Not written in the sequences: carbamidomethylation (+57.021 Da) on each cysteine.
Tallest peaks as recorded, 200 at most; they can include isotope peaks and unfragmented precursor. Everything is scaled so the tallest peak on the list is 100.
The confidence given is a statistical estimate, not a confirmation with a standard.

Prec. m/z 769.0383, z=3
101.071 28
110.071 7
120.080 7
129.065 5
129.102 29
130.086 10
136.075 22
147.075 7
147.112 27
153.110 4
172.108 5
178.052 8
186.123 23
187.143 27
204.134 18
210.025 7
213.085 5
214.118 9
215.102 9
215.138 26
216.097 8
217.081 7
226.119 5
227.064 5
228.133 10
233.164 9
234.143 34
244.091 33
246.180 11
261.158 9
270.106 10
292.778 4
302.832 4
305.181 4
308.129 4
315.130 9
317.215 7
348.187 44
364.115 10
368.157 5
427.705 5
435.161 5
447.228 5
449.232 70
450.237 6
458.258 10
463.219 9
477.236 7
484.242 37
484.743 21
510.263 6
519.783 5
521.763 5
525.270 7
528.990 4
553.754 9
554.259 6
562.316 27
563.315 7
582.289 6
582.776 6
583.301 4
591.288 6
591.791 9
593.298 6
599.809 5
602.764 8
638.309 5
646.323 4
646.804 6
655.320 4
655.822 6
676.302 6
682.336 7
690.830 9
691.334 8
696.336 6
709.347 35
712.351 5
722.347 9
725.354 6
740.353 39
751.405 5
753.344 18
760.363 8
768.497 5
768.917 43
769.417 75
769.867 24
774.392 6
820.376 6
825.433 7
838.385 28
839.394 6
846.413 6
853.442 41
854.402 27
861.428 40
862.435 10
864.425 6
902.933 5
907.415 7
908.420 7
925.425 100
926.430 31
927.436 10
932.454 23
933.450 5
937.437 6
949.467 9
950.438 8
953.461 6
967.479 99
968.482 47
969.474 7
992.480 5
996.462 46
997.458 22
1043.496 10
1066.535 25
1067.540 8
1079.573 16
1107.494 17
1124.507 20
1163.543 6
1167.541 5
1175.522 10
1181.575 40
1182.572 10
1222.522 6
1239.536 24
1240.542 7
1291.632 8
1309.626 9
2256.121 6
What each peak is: 147.11 (y1 +K), 234.14 (y2 +S), 348.19 (y3 +N), 449.23 (y4 +T), 562.32 (y5 +I), 709.35 (y6 +M(ox)), 838.39 (y7 +E), 925.43 (y8 +S), 463.22 (y8++), 996.46 (y9 +A), 1124.51 (y10 +Q), 1239.54 (y11 +D), 215.14 (b2 +IT), 510.26 (b5 +GTH), 740.35 (b7 +TE), 853.44 (b8 +I), 967.48 (b9 +N), 484.24 (b9++), 1066.54 (b10 +V), 1181.58 (b11 +D), 591.29 (b11++), 1309.63 (b12 +Q), 655.32 (b12++), 690.83 (b13++ +A), 129.10 (y1-H2O), 130.09 (y1-NH3), 774.39 (y7-CH4SO), 820.38 (y7-H2O), 861.43 (y8-CH4SO), 907.42 (y8-H2O), 1107.49 (y10-NH3), 553.75 (y10-H2O++), 1222.52 (y11-NH3), 593.30 (b6-H2O), 722.35 (b7-H2O), 949.47 (b9-H2O), 950.44 (b9-NH3), 525.27 (b10-NH3++), 1163.54 (b11-H2O), 582.29 (b11-H2O++), 582.78 (b11-NH3++), 1291.63 (b12-H2O), 646.32 (b12-H2O++), 646.80 (b12-NH3++), 682.34 (b13-NH3++), 725.35 (b14-H2O++), 187.14 (a2), 186.12 (int. NV-CO), 214.12 (int. NV), 215.10 (int. VD), 216.10 (int. TN), 217.08 (int. SE), 228.13 (int. IN), 244.09 (int. DQ), 315.13 (int. DQA), 364.12 (int. SEM(ox)), 368.16 (int. HTE), 101.07 (immonium Q), 110.07 (immonium H), 450.24 (y4 iso1), 484.74 (b9++ iso1), 554.26 (y10-H2O++ iso1), 563.32 (y5 iso1), 655.82 (b12++ iso1), 691.33 (b13++ iso1), 839.39 (y7 iso1), 862.44 (y8-CH4SO iso1), 908.42 (y8-H2O iso1), 926.43 (y8 iso1), 927.44 (y8 iso2), 968.48 (b9 iso1), 997.46 (y9 iso1), 1067.54 (b10 iso1), 1182.57 (b11 iso1), 1240.54 (y11 iso1)
Candidate peptides: {"ITGTHTEINVDQASEM(ox)ITNSK": "99%"}
PTMs: oxidation on M16; Molecular formula: C94H157N27O38S; Matched intensity: 71%; Backbone bonds with an ion: 16 of 20; Observed mass: 2304.093 Da

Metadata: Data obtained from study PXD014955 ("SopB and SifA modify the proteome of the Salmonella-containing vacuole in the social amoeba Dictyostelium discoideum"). Species listed for the study: Dictyostelium discoideum and Salmonella enterica subsp. enterica serovar Typhimurium str. 14028S. Sample details: fraction: gel slice 1. Digestion: trypsin. Instrument used: Q Exactive. Fragmentation used: HCD.